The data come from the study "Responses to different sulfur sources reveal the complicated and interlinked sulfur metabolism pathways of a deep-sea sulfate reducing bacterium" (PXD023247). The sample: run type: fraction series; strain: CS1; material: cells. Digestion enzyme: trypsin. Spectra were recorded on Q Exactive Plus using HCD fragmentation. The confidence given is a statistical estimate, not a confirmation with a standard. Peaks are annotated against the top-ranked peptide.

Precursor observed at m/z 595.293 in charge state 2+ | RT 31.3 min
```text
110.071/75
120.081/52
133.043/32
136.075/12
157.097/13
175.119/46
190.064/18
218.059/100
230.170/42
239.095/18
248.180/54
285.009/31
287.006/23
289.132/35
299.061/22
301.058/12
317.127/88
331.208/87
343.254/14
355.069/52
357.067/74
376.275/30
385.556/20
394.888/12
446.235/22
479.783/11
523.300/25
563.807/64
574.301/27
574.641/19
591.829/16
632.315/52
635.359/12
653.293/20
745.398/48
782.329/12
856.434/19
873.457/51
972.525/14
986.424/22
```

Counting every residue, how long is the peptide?
10 amino acid residues.

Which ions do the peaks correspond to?
y1 (175.119), y3 (331.208), y4 (446.235), y5 (632.315), y6 (745.398), y7 (873.457), y8 (972.525), b2 (218.059), b3 (317.127), y7-NH3 (856.434), a1 (133.043), a2 (190.064), a3 (289.132), internal GV (157.097)

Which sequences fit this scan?
C[+57.0215]GVQLWDGVR
ID confidence: almost certain, 99%

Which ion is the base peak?
The peak at m/z 218.059 is assigned to b2, which represents the first 2 residues (CG), charge 1+.